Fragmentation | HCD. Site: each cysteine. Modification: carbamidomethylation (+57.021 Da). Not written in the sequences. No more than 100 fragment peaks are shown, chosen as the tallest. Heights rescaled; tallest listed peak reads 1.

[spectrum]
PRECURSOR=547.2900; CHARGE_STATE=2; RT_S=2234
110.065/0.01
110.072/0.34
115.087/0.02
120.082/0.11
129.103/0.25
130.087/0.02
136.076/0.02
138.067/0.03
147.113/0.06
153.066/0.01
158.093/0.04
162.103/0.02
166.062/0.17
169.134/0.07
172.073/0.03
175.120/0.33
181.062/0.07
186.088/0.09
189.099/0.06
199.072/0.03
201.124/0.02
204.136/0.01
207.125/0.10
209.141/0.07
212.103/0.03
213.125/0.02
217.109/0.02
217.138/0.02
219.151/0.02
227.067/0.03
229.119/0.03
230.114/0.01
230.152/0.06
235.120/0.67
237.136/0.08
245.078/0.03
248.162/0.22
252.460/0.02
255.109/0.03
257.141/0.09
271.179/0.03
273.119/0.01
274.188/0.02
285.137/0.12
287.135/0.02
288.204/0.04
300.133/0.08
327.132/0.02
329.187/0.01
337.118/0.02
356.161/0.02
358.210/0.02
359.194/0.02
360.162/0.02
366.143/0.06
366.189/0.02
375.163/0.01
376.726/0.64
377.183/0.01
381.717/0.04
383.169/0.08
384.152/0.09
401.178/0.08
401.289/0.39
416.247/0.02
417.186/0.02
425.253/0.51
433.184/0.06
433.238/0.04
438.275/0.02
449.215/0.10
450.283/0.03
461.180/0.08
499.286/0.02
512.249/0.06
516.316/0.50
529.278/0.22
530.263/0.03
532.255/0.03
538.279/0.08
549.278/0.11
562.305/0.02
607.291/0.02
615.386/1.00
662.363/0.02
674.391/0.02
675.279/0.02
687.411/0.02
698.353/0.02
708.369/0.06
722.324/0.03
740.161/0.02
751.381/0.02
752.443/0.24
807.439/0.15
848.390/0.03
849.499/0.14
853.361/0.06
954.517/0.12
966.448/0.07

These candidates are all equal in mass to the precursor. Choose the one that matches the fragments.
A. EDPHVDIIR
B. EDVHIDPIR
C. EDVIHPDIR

Option A, EDPHVDIIR.

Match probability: 0.99
Fragment annotation:
imm. H	110.072
y1-NH3	158.093
y1	175.120
internal DI-CO	201.124
internal PH-CO	207.125
internal HV-CO	209.141
b2-H2O	227.067
internal DI	229.119
internal PH	235.120
internal HV	237.136
b2	245.078
y2-NH3	271.179
y2	288.204
y6++	376.726
y3	401.289
y7-H2O++	416.247
y7++	425.253
internal DPHV	449.215
b4-H2O	461.180
y4-NH3	499.286
y4	516.316
parent-H2O++	538.279
internal PHVDI	562.305
y5	615.386
b6-H2O	675.279
y6	752.443
y7	849.499